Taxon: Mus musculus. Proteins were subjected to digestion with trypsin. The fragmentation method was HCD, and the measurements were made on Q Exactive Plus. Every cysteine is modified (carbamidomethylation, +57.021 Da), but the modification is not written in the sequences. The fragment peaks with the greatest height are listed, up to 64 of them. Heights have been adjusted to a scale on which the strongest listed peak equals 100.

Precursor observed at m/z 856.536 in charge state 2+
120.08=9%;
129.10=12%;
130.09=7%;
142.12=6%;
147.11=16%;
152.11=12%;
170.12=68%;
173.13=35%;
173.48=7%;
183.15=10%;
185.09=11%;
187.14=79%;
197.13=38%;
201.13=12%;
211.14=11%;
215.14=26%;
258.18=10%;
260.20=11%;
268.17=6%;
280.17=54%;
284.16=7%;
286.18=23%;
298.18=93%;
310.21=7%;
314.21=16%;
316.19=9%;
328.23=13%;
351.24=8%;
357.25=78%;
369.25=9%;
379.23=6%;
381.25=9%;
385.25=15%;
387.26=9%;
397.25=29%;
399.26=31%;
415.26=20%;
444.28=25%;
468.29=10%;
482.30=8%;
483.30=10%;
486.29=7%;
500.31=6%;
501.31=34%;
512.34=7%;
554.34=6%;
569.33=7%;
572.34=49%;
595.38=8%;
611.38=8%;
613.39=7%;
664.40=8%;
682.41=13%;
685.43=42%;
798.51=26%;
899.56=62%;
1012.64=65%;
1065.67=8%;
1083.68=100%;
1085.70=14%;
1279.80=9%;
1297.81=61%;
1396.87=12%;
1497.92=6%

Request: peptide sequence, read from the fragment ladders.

At charge 2+, a precursor m/z of 856.536 gives a neutral mass of 1711.057 Da.

The y ions, taken from the C-terminus, build up from water plus a proton (19.018):
y1 147.11: +128.09 = K
y2 260.20: +113.09 = L/I
y3 357.25: +97.05 = P
y4 444.28: +87.03 = S
y5 501.31: +57.03 = G
y6 572.34: +71.03 = A
y7 685.43: +113.09 = L/I
y8 798.51: +113.08 = L/I
y9 899.56: +101.05 = T
y10 1012.64: +113.08 = L/I
y11 1083.68: +71.04 = A
y 1297.81: +214.13 = a mass that would fit L/I + T
Step from the final y ion to the whole peptide (MH+): 414.25 = an unassigned stretch

b series from the N-terminal end, starting value H+ (1.007):
b2 215.14: +214.13 = a mass that would fit L/I + T
b3 316.19: +101.05 = T
b4 415.26: +99.07 = V

The steps fix (214.13 Da)TV(214.13 Da)ALTLLAGSPLK, where a mass stands for residues that they leave open. L is written for L/I.

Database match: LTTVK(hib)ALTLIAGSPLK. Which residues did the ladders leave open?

214.13 = LT (calculated 214.132)
214.13 = K(hib) (calculated 214.132)
Peptide mass: 1711.050 Da (calculated).

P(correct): 0.90
Fragment assignments:
y1-H2O 129.10
y1-NH3 130.09
y1 147.11
internal TV-CO 173.13
internal PL-CO 183.15
internal SP 185.09
a2 187.14
b2-H2O 197.13
internal TV 201.13
internal PL 211.14
b2 215.14
internal K(hib)A-CO 258.18
y2 260.20
internal K(hib)A 286.18
b3-H2O 298.18
internal LTL-H2O 310.21
internal VK(hib) 314.21
b3 316.19
internal LTL 328.23
y3 357.25
internal VK(hib)A 385.25
a4 387.26
b4-H2O 397.25
internal K(hib)AL 399.26
b4 415.26
y4 444.28
internal TVK(hib)A 486.29
internal K(hib)ALT 500.31
y5 501.31
y6-H2O 554.34
y6 572.34
b5-H2O 611.38
b6-H2O 682.41
y7 685.43
y8 798.51
y9 899.56
y10 1012.64
y11-H2O 1065.67
y11 1083.68
y12-H2O 1279.80
y12 1297.81